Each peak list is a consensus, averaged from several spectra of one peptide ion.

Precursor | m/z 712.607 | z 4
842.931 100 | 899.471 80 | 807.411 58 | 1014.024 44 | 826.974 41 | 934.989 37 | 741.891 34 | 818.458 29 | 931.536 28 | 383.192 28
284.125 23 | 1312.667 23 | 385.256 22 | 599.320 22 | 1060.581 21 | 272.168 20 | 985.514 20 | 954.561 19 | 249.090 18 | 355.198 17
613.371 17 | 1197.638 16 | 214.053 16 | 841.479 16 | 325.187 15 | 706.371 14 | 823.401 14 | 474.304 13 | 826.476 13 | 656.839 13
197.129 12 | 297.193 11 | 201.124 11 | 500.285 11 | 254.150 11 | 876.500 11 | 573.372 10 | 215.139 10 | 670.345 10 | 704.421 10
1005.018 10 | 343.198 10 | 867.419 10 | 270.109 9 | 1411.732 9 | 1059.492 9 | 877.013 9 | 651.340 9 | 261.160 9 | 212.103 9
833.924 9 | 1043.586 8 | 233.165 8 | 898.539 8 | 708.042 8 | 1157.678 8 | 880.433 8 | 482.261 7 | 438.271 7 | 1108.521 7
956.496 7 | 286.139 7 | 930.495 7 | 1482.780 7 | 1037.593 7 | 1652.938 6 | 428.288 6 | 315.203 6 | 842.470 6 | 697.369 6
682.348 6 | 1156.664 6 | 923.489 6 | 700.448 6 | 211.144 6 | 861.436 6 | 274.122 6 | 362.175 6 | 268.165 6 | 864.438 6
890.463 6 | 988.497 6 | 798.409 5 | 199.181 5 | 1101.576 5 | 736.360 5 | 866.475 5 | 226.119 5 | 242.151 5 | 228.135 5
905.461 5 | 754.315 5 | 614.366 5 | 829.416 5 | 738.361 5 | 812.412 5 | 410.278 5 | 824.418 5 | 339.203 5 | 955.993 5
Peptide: TM[Oxidation]LFNIHTLDWDDKM[Oxidation]LEVLDIPR
Certainty: fairly high, 90%
Competing matches: n/a
Theoretical neutral mass: 2846.3983 Da | Matched intensity: 14% | Taxon: Escherichia coli | Residues whose order the peaks leave open: T1-M2, F4-I6, H7-D10, W11-K14, E17-V18, P22-R23
What each peak is: {"272.168": "y2 +PR", "385.256": "y3 +I", "500.285": "y4 +D", "613.371": "y5 +L", "841.479": "y7 +EV", "954.561": "y8 +L", "1101.576": "y9 +M[Oxidation]", "823.401": "y13^2+", "829.416": "y20^3+", "249.090": "b2 +TM[Oxidation]", "362.175": "b3 +L", "736.360": "b6 +FNI", "482.261": "y4-18", "1037.593": "y9-64", "1059.492": "b17-18^2+", "614.366": "y5 iso1", "842.470": "y7 iso1"}

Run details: Sample source (organism): Escherichia coli. Spectra were acquired by HCD fragmentation.